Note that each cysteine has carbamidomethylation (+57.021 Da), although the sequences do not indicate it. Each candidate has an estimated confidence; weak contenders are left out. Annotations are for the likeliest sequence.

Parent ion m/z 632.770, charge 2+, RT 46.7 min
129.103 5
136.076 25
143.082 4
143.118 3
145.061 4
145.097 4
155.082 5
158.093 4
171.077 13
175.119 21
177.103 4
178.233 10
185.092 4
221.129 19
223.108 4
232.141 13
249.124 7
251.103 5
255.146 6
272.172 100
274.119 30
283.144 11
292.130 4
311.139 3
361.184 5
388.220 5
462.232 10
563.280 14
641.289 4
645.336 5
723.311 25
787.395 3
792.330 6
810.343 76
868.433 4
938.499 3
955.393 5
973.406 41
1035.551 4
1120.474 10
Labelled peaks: [(175.12, "y1 +R"), (232.14, "y2 +G"), (361.18, "y3 +E"), (462.23, "y4 +T"), (563.28, "y5 +T"), (723.31, "y6 +C"), (810.34, "y7 +S"), (973.41, "y8 +Y"), (1120.47, "y9 +F"), (145.06, "b1 +[+43.0058]-T"), (292.13, "b2 +F"), (158.09, "y1-17"), (792.33, "y7-18"), (955.39, "y8-18"), (274.12, "b2-18"), (223.11, "internal YS-28"), (251.10, "internal YS"), (283.14, "internal FY-28"), (311.14, "internal FY"), (136.08, "imm Y")]
Candidate: [+43.0058]-TFYSCTTEGR
Posterior probability: 0.85
Runners-up: n/a
Mods: carbamylation on the N-terminus
Formula: C52H77N15O20S
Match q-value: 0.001
Protein: Fibronectin (FN1, P02751)
Location: 370-379

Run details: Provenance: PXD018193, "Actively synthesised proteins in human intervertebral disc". Organism: Homo sapiens. Protease used: trypsin. Spectra were acquired by HCD fragmentation; the instrument was Orbitrap Fusion Lumos.